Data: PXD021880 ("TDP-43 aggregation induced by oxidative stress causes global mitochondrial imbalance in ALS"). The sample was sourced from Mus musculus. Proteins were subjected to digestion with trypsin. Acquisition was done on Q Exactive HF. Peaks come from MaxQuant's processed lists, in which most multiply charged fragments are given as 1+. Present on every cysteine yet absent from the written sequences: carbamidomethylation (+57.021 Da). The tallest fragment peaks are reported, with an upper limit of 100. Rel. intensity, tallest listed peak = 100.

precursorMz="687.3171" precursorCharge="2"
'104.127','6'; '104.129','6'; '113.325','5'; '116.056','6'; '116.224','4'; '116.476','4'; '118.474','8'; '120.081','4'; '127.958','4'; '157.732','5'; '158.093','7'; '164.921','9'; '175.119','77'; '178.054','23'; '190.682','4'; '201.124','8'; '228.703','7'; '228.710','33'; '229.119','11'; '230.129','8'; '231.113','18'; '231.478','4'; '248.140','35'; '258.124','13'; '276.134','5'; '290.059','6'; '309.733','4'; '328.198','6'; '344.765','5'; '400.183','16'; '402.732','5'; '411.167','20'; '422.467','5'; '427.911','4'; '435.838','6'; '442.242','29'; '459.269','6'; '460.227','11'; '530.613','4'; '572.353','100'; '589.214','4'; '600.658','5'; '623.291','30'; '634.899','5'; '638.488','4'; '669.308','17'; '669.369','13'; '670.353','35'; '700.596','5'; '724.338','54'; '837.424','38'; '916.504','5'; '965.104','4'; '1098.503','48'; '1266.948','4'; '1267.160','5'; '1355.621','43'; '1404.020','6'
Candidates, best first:
1) QFTCLTYNNGR 99%
Molecular formula: C58H88N18O19S | Error: +0.2 ppm | Share of listed intensity explained: 37% | Cleavages seen: 6 of 10 | Source protein: DNA-directed RNA polymerase I subunit RPA49 (Polr1e, Q8K202) | Location: 376-386 | Taxon: Mus musculus | Order not shown by the fragments: Q1-F2, T3-C4, N8-G10
Annotated peaks:
imm. F 120.081
y1-NH3 158.093
y1 175.119
a2 248.140
b2-H2O 258.124
b2 276.134
y4 460.227
y5 623.291
y6 724.338
y7 837.424
y9 1098.503